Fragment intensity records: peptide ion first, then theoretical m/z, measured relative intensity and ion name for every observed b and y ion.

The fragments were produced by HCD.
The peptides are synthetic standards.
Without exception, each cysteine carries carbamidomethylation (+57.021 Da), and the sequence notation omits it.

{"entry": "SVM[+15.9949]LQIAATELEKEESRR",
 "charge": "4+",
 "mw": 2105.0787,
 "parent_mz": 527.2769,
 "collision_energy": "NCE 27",
 "productMz": [175.119, 187.108, 209.630, 334.143, 392.539, 402.720, 426.221, 447.227, 449.900, 467.241, 473.579, 511.274, 523.783, 553.960, 575.286, 588.304, 591.655, 638.828, 640.667, 674.347, 688.370, 709.865, 759.407, 766.407, 830.444, 886.979],
 "I": [0.05, 0.35, 0.05, 0.23, 0.02, 0.02, 0.07, 0.06, 0.07, 0.04, 0.14, 0.26, 0.16, 0.06, 0.17, 0.17, 0.21, 0.48, 0.98, 0.88, 0.16, 1.00, 0.02, 0.75, 0.69, 0.07],
 "ann": ["y1", "b2", "y3^2+", "b3", "y9^3+", "y6^2+", "y10^3+", "b4", "y11^3+", "y7^2+", "y12^3+", "y13^3+", "y8^2+", "y14^3+", "b5", "y9^2+", "y15^3+", "y10^2+", "y16^3+", "y11^2+", "b6", "y12^2+", "b7", "y13^2+", "b8", "y15^2+"]}

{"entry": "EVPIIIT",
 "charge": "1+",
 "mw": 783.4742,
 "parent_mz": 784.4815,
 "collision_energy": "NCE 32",
 "productMz": [120.066, 229.118, 233.150, 326.171, 439.255, 552.339, 665.423],
 "I": [0.04, 0.02, 0.02, 1.00, 0.48, 0.14, 0.02],
 "ann": ["y1", "b2", "y2", "b3", "b4", "b5", "b6"]}

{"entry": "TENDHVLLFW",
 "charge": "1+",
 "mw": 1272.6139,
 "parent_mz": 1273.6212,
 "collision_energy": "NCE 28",
 "productMz": [352.166, 460.167, 465.250, 578.334, 597.226, 696.295, 809.379, 814.461, 922.463, 1043.531, 1069.531],
 "I": [0.04, 0.03, 0.02, 0.02, 0.62, 1.00, 0.86, 0.05, 0.78, 0.01, 0.43],
 "ann": ["y2", "b4", "y3", "y4", "b5", "b6", "b7", "y6", "b8", "y8", "b9"]}

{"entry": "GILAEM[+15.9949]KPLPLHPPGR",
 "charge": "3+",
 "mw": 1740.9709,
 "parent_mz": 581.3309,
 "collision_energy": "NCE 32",
 "productMz": [171.113, 175.119, 213.627, 232.140, 282.156, 284.197, 329.193, 355.234, 380.207, 387.224, 426.246, 443.767, 484.277, 485.276, 492.293, 556.340, 563.305, 629.858, 631.312, 658.873, 676.389, 694.379, 729.898, 759.407, 773.442, 786.440, 886.526, 969.544, 983.578, 1111.673, 1179.681],
 "I": [0.18, 0.04, 0.10, 0.01, 0.14, 0.16, 0.09, 0.04, 0.02, 0.13, 1.00, 0.01, 0.02, 0.01, 0.11, 0.10, 0.15, 0.08, 0.01, 0.02, 0.04, 0.10, 0.24, 0.01, 0.24, 0.15, 0.02, 0.05, 0.31, 0.02, 0.05],
 "ann": ["b2", "y1", "y4^2+", "y2", "y5^2+", "b3", "y3", "b4", "b7^2+", "y7^2+", "y4", "y8^2+", "b5", "b9^2+", "y9^2+", "y10^2+", "y5", "y11^2+", "b6", "b12^2+", "y6", "y12^2+", "y13^2+", "b7", "y7", "y14^2+", "y8", "b9", "y9", "y10", "b11"]}

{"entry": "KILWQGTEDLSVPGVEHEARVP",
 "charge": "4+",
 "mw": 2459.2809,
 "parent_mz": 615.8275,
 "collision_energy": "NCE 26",
 "productMz": [116.071, 242.186, 354.693, 355.270, 364.193, 397.216, 414.242, 442.277, 497.259, 536.277, 541.350, 545.786, 571.320, 592.819, 595.320, 636.335, 638.836, 640.653, 669.408, 695.378, 702.680, 708.379, 726.430, 752.891, 817.413, 827.477, 837.421, 896.447, 956.520, 1071.547, 1090.564],
 "I": [0.03, 0.02, 0.02, 0.06, 0.10, 0.03, 0.02, 0.02, 0.04, 0.06, 0.04, 1.00, 0.02, 0.03, 0.13, 0.01, 0.38, 0.01, 0.03, 0.08, 0.02, 0.03, 0.02, 0.11, 0.04, 0.03, 0.02, 0.02, 0.03, 0.10, 0.05],
 "ann": ["y1", "b2", "y6^2+", "b3", "y10^3+", "y11^3+", "b7^2+", "y4", "y9^2+", "b9^2+", "b4", "y10^2+", "y5", "b10^2+", "y11^2+", "b11^2+", "y12^2+", "y18^3+", "b5", "y13^2+", "y19^3+", "y6", "b6", "y14^2+", "y15^2+", "b7", "y7", "y17^2+", "b8", "b9", "y10"]}

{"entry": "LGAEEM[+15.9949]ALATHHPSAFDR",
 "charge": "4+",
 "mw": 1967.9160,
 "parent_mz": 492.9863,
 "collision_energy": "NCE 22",
 "productMz": [171.113, 346.672, 380.184, 415.201, 417.879, 441.558, 483.731, 490.570, 500.235, 533.584, 534.255, 569.773, 570.771, 576.598, 595.283, 600.277, 619.285, 626.315, 647.271, 661.834, 692.336, 718.308, 735.351, 799.873, 829.395, 831.392],
 "I": [0.08, 0.08, 0.02, 0.02, 0.02, 0.02, 0.03, 0.02, 0.02, 0.03, 0.09, 0.32, 0.02, 0.11, 0.02, 0.34, 1.00, 0.11, 0.03, 0.08, 0.04, 0.10, 0.03, 0.02, 0.02, 0.02],
 "ann": ["b2", "y6^2+", "y10^3+", "y7^2+", "y11^3+", "y12^3+", "y8^2+", "y13^3+", "b5", "y14^3+", "y9^2+", "y10^2+", "b11^2+", "y15^3+", "y5", "y16^3+", "y17^3+", "y11^2+", "b6", "y12^2+", "y6", "b7", "y13^2+", "y14^2+", "y7", "b8"]}

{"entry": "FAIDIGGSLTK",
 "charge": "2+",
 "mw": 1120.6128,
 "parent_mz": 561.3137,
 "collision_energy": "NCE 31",
 "productMz": [147.113, 219.113, 248.160, 332.197, 338.205, 361.245, 447.224, 452.261, 505.298, 562.320, 675.404, 790.430, 903.515, 974.552],
 "I": [0.07, 0.87, 0.14, 0.08, 0.02, 0.05, 0.34, 0.05, 0.13, 0.82, 0.70, 1.00, 0.57, 0.16],
 "ann": ["y1", "b2", "y2", "b3", "y7^2+", "y3", "b4", "y9^2+", "y5", "y6", "y7", "y8", "y9", "y10"]}

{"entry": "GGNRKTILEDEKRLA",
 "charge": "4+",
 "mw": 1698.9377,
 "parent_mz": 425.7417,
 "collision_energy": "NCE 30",
 "productMz": [115.050, 244.171, 307.672, 308.692, 359.240, 364.214, 366.206, 385.194, 420.756, 430.727, 485.277, 487.269, 487.335, 499.943, 513.289, 529.306, 542.791, 543.811, 548.313, 594.335, 614.337, 616.378, 727.421, 731.405, 860.447, 973.531],
 "I": [0.09, 0.11, 0.21, 1.00, 0.30, 0.15, 0.13, 0.06, 0.17, 0.17, 0.13, 0.68, 0.17, 0.08, 0.43, 0.26, 0.92, 0.38, 0.09, 0.15, 0.13, 0.11, 0.15, 0.21, 0.23, 0.11],
 "ann": ["b2", "y4^2+", "b6^2+", "y5^2+", "y3", "b7^2+", "y6^2+", "b4", "b8^2+", "y7^2+", "b9^2+", "y8^2+", "y4", "b13^3+", "b5", "y13^3+", "b10^2+", "y9^2+", "y14^3+", "y10^2+", "b6", "y5", "b7", "y6", "y7", "y8"]}